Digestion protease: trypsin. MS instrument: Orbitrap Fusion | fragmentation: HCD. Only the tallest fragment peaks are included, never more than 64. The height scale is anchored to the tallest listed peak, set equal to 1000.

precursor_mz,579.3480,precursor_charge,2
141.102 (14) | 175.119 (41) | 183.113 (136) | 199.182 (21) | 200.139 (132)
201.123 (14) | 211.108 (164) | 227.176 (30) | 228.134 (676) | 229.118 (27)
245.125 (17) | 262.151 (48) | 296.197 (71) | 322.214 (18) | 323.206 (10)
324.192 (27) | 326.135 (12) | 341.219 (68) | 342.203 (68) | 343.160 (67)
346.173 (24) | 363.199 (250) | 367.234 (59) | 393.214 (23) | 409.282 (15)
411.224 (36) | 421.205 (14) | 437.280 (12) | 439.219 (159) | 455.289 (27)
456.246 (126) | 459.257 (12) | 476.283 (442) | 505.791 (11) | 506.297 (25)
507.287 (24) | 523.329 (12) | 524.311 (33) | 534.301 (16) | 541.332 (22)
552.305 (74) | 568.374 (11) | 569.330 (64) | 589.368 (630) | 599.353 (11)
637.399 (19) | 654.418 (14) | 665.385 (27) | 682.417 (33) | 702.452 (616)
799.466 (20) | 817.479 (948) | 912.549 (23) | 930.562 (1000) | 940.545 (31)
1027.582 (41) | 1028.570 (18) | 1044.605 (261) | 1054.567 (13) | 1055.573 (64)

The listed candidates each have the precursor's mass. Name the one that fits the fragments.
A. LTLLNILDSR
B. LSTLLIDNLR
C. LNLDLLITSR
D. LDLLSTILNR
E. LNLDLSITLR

C fits best.

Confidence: 99%
Matched peaks: 175.119: y1, 199.182: internal LL-CO, 200.139: a2, 201.123: internal LD-CO, 211.108: b2-NH3, 227.176: internal LL, 228.134: b2, 229.118: internal LD, 245.125: y2-NH3, 262.151: y2, 323.206: b3-H2O, 324.192: b3-NH3, 341.219: b3, 342.203: internal LDL, 343.160: internal NLD, 346.173: y3-NH3, 363.199: y3, 439.219: b4-NH3, 455.289: internal LDLL, 456.246: b4, 459.257: y4-NH3, 476.283: y4, 541.332: a5, 552.305: b5-NH3, 569.330: b5, 589.368: y5, 654.418: a6, 665.385: b6-NH3, 682.417: b6, 702.452: y6, 799.466: y7-H2O, 817.479: y7, 912.549: y8-H2O, 930.562: y8, 1027.582: y9-NH3, 1044.605: y9